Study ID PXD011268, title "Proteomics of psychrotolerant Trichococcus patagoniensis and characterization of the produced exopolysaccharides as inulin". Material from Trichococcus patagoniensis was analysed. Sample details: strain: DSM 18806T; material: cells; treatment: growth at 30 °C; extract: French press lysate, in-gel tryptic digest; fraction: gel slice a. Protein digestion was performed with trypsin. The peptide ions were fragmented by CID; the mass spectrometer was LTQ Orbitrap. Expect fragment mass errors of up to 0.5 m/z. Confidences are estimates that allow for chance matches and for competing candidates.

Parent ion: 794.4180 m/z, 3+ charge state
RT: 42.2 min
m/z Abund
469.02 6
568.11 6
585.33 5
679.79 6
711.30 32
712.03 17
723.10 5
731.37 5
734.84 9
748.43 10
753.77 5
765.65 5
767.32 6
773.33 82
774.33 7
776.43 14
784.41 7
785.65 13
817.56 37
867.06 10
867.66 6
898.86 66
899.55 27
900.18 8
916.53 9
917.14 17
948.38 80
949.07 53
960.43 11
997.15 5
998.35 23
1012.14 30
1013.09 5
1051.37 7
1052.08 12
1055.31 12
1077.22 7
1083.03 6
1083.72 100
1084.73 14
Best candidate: SKGNVVYPDM[Oxidation]LVDRFGLDALR
Confidence: strong, 90%
PTMs: oxidation on M10 | Precursor mass error: +4.7 ppm | Matched intensity: 53% | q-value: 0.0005 | From protein: Methionine--tRNA ligase (metG, A0A2T5IPC9) | Species: Trichococcus patagoniensis | Stretches of unproven order: P8-D9, M10-D18, A19-R21
Peak identities:
ion	m/z
b(6)+	585.33
y(12)++	711.30
b(7)-NH3+	731.37
b(7)+	748.43
y(20)+++	765.65
y(14)++	817.56
y(15)++	898.86
y(16)++	948.38
b(9)+	960.43
y(17)++	998.35
b(18)++	1012.14
y(18)++	1055.31
y(19)++	1083.72